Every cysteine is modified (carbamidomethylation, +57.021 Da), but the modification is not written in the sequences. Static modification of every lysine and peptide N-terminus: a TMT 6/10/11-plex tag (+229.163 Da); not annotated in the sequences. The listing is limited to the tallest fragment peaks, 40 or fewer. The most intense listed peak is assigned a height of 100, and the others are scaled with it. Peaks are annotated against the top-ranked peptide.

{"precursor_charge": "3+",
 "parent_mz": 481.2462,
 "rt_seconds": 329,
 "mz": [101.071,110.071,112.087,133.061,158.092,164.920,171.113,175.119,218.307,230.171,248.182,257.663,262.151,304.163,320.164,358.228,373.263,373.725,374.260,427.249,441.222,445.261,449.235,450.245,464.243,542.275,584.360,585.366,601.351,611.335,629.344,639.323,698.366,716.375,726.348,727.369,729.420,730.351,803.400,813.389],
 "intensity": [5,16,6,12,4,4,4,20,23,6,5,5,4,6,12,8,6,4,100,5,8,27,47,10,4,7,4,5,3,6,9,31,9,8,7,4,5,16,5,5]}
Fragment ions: 101.071 is Q immonium | 110.071 is H immonium | 112.087 is R-NH3 immonium | 158.092 is y1-NH3+ | 175.119 is y1+ | 230.171 is cleaved tag | 304.163 is y2+ | 320.164 is y5++ | 358.228 is b1+ | 427.249 is b2-H2O+ | 441.222 is y3+ | 445.261 is b2+ | 542.275 is y4+ | 601.351 is a4+ | 611.335 is b4-H2O+ | 629.344 is b4+ | 639.323 is y5+ | 698.366 is b5-H2O+ | 716.375 is b5+ | 726.348 is y6+ | 803.400 is b6+ | 813.389 is y7+
Sequences that fit:
1. QSPSSSPTHER: 99%
Modifications: only the fixed ones; Chemical formula: C56[13C]4H97N18[15N]O22; Monoisotopic mass: 1440.7160 Da; Precursor mass error: +0.5 ppm; Bond coverage: 9 of 10; Protein match: Choline-phosphate cytidylyltransferase A (Pcyt1a, P19836); Neutral mass: 1440.717 Da; Order taken from the database: P3-S4

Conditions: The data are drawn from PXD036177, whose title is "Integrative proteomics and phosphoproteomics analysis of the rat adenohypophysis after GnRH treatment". The sample comes from Rattus norvegicus. Experimental condition: material: adenohypophysis; multiplexed conditions: negative control and GnRH (gonadorelin) treated. Proteins were subjected to digestion with trypsin. Fragment spectra were generated by HCD and measured on Q Exactive HF.